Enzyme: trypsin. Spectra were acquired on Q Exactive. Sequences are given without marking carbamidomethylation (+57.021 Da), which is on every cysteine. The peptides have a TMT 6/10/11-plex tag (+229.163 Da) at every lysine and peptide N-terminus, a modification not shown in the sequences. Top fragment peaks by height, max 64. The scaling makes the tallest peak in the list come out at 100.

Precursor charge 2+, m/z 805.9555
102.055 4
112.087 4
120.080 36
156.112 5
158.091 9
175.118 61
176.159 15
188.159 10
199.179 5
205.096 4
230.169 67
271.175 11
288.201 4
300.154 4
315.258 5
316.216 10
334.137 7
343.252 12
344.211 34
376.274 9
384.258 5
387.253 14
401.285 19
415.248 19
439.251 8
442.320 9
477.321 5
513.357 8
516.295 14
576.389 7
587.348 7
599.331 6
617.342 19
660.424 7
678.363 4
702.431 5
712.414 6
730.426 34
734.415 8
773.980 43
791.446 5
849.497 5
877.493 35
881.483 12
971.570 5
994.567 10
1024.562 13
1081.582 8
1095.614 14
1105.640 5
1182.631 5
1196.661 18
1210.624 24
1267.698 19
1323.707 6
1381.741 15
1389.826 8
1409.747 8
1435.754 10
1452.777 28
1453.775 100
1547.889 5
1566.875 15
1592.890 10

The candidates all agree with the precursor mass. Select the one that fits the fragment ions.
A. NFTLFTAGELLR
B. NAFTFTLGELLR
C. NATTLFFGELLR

C fits best. How many b and y ions does each candidate match? 10 for A, 12 for B and 20 for C.

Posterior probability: 99%
Fragment assignments: {"230.169": "intact tag", "175.118": "y1", "120.080": "imm. F", "877.493": "b6", "344.211": "b1", "730.426": "b5", "1210.624": "b9", "401.285": "y3", "617.342": "b4", "415.248": "b2", "1267.698": "y11", "1196.661": "y10", "387.253": "a2", "1095.614": "y9", "516.295": "b3", "1024.562": "b7", "881.483": "y7", "271.175": "y2-NH3", "316.216": "a1", "994.567": "y8", "158.091": "y1-NH3", "1081.582": "b8", "734.415": "y6", "587.348": "y5", "334.137": "int. FGE", "1323.707": "b10", "599.331": "b4-H2O", "712.414": "b5-H2O", "849.497": "a6", "702.431": "a5", "1182.631": "a9", "384.258": "y3-NH3", "102.055": "imm. E", "112.087": "imm. R-NH3", "300.154": "int. GEL", "288.201": "y2", "205.096": "int. FG"}